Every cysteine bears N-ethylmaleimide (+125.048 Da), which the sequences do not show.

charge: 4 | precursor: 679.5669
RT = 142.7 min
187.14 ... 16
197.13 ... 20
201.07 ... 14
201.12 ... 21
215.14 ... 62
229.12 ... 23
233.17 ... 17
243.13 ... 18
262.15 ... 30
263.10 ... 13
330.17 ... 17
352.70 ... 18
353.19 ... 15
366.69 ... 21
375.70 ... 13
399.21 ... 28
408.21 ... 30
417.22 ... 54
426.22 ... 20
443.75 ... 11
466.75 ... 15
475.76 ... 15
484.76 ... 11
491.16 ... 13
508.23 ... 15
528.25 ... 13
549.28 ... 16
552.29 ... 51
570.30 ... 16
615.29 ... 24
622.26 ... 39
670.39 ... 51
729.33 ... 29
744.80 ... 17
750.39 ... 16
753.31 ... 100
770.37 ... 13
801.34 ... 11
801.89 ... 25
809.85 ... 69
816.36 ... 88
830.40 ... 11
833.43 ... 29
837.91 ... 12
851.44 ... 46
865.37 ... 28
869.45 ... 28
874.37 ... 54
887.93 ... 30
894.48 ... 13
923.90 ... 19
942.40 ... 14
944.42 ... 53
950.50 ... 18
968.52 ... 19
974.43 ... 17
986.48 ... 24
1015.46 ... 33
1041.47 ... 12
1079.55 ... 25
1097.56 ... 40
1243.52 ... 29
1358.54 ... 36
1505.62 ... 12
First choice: ELGRNPTTVELFDCAQSNSEHSR
Confidence in the match: 99%
Formula: C112H175N35O42S | Calculated mass: 2714.2355 Da | Precursor mass error: +1.1 ppm | Matched intensity: 73% | Cleavages seen: 17 of 22 | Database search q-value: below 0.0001 | Protein match: Phosphoribosylformylglycinamidine synthase (Pfas, P35421) | Protein's organism: Drosophila melanogaster | Precursor neutral mass: 2714.238 Da | Order not shown by the fragments: E1-L2, G3-N5, P6-T7, S22-R23
Fragment matches: 753.31 = y(12)^2, 816.36 = y(7), 809.85 = y(13)^2, 215.14 = a(2), 874.37 = y(14)^2, 944.42 = y(8), 552.29 = b(5)-H2O, 851.44 = b(8)-H2O, 1097.56 = b(10), 622.26 = y(10)^2, 1358.54 = y(11), 1015.46 = y(9), 262.15 = y(2), 1243.52 = y(10), 729.33 = y(6), 869.45 = b(8), 865.37 = y(14)-H2O^2, 399.21 = y(3), 1079.55 = b(10)-H2O, 615.29 = y(5), 229.12 = internal-VE, 201.12 = internal-TV, 426.22 = b(8)-H2O^2, 923.90 = y(15)^2, 968.52 = b(9), 243.13 = b(2), 950.50 = b(9)-H2O, 330.17 = internal-TVE, 974.43 = y(16)^2, 744.80 = y(12)-NH3^2, 549.28 = b(10)^2, 750.39 = b(7)-H2O, 570.30 = b(5), 475.76 = b(9)-H2O^2, 508.23 = y(9)^2, 263.10 = internal-FD, 375.70 = b(7)-H2O^2, 528.25 = y(4), 491.16 = internal-FDC, 1505.62 = y(12), 801.34 = y(13)-NH3^2, 484.76 = b(9)^2

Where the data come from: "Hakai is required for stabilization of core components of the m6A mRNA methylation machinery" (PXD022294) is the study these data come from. The analysed material came from Drosophila melanogaster. Recorded for this sample: strain: S2R+; material: cells; genotype: control knockdown (lacZ dsRNA). Proteins were subjected to digestion with trypsin. Note that the data were acquired on Q Exactive Plus with HCD fragmentation.